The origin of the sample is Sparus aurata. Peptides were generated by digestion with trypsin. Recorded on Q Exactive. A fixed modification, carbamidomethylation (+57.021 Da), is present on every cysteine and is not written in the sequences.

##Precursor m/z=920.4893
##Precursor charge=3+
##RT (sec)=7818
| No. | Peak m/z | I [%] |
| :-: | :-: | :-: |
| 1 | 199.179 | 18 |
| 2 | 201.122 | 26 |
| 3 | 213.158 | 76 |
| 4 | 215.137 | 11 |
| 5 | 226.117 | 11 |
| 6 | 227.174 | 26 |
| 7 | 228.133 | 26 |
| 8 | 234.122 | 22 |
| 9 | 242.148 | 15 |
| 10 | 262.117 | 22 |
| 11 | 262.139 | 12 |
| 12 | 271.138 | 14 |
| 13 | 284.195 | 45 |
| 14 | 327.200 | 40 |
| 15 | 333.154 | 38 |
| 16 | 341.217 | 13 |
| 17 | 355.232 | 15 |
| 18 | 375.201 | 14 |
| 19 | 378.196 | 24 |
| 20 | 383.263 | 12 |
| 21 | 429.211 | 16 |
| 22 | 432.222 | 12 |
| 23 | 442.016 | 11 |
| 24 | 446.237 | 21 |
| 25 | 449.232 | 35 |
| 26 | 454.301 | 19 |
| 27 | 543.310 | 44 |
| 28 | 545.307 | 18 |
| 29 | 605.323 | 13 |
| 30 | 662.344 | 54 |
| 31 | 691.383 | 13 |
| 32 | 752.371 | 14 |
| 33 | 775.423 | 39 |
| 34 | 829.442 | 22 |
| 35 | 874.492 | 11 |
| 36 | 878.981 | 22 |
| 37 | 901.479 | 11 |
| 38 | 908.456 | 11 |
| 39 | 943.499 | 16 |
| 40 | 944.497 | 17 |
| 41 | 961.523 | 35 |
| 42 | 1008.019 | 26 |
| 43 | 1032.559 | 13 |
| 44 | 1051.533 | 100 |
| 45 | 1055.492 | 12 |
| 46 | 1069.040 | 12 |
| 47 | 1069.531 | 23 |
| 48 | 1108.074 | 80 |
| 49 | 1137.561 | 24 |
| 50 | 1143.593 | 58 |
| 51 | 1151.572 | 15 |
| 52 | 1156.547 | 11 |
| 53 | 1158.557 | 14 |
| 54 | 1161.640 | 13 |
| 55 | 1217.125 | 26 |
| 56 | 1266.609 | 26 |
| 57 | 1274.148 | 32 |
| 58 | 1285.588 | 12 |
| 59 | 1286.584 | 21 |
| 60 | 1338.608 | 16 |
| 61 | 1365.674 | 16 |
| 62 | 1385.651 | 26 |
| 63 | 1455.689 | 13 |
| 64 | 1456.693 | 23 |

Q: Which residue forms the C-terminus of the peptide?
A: The residue is lysine (K).

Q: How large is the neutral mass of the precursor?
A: The m/z less the proton mass (1.00728), all multiplied by 3, is 2758.446 Da.

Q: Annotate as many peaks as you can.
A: {"int. LS": 201.122, "b2": 213.158, "int. PQ": 226.117, "int. LN": 228.133, "int. NF-CO": 234.122, "int. NF": 262.117, "b3": 327.200, "int. NFA": 333.154, "int. LNF": 375.201, "y4": 378.196, "int. LNFA": 446.237, "y5": 449.232, "b5": 545.307, "y7": 605.323, "y8": 662.344, "y9": 775.423, "y17^2": 829.442, "y10": 874.492, "y18^2": 878.981, "y19^2": 943.499, "y11-NH3": 944.497, "y11": 961.523, "y20^2": 1008.019, "y21^2": 1051.533, "y22^2": 1108.074, "y23^2": 1143.593, "y13": 1161.640, "y24^2": 1217.125, "y25^2": 1274.148}

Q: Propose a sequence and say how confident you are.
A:
* VLNFALSEEVRPQDTVSVIGGVAGSSK (confidence 0.99)

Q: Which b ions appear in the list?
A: b2, b3 and b5.